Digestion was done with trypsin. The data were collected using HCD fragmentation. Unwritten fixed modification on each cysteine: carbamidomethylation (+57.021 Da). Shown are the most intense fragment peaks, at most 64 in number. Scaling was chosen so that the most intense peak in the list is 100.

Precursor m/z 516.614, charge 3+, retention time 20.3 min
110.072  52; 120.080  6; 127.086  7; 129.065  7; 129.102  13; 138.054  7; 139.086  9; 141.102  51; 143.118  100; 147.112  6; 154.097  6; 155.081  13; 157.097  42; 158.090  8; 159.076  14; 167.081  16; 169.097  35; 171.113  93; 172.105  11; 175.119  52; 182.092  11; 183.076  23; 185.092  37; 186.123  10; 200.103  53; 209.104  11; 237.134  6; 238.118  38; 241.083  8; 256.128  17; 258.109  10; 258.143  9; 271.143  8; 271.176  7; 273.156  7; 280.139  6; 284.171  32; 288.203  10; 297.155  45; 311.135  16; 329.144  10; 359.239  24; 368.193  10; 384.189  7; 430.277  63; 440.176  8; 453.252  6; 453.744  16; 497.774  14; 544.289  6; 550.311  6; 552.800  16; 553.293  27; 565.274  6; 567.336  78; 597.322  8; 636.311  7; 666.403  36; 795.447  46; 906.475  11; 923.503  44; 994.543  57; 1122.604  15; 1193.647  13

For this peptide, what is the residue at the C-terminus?
R = arginine.

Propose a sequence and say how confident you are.
VASPAQAQEVHAALR
Confidence in the match: 99%
Not ruled out: none close

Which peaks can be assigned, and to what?
* 143.118 = a2
* 171.113 = b2
* 567.336 = y5
* 430.277 = y4
* 994.543 = y9
* 200.103 = internal-AQ
* 110.072 = Imm-H
* 175.119 = y1
* 141.102 = internal-PA-CO
* 795.447 = y7
* 297.155 = internal-PAQ
* 923.503 = y8
* 157.097 = internal-SP-CO
* 238.118 = internal-ASP-H2O
* 185.092 = internal-SP
* 666.403 = y6
* 169.097 = internal-PA
* 284.171 = y5^2
* 553.293 = y10-NH3^2
* 359.239 = y3
* 256.128 = internal-ASP
* 552.800 = y10-H2O^2
* 453.744 = y8-NH3^2
* 167.081 = internal-SP-H2O
* 311.135 = internal-AQE-H2O
* 1122.604 = y10
* 497.774 = y9^2
* 159.076 = internal-AS
* 1193.647 = y11
* 906.475 = y8-NH3
* 209.104 = internal-HA
* 329.144 = internal-AQE
* 258.109 = internal-QE
* 288.203 = y2
* 368.193 = internal-PAQA
* 258.143 = b3
* 158.090 = y1-NH3
* 597.322 = y11^2
* 384.189 = internal-SPAQ
* 271.176 = y2-NH3
* 550.311 = y5-NH3
* 453.252 = y8-H2O^2
* 280.139 = internal-HAA
* 237.134 = internal-VH